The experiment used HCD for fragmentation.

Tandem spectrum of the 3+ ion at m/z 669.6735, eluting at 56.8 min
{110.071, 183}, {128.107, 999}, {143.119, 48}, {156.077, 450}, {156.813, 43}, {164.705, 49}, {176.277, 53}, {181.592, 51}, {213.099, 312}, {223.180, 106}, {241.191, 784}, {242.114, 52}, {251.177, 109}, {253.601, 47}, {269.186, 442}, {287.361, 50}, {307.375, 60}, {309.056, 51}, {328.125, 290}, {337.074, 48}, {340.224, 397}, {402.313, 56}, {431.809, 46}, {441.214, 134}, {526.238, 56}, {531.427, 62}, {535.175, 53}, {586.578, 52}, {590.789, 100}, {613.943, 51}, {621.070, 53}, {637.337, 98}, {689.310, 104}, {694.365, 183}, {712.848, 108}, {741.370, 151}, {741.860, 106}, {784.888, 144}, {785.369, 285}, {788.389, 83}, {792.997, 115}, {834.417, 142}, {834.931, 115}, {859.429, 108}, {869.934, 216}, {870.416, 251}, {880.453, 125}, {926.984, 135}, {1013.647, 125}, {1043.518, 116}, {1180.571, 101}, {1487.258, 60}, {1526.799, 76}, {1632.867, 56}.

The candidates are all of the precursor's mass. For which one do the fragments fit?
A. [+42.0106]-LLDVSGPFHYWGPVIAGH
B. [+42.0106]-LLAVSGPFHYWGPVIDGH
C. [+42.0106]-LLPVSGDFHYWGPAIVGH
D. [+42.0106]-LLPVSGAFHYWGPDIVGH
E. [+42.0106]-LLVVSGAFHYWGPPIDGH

Answer: B
Matched b and y fragment ions: 4 for A, 13 for B, 4 for C, 8 for D and 6 for E.

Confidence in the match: very strong
Identified fragments:
mz,ion
110.07,imm(H)
128.11,a_1
156.08,y_1
213.10,y_2
241.19,a_2
242.11,internal SGP
251.18,b_2-H2O
269.19,b_2
328.13,y_3
340.22,b_3
441.21,y_4
590.79,y_10 2+
637.34,y_6
694.37,y_7
712.85,y_12 2+
741.37,y_13 2+
784.89,y_14 2+
834.42,y_15 2+
869.93,y_16 2+
880.45,y_8
1043.52,y_9
1180.57,y_10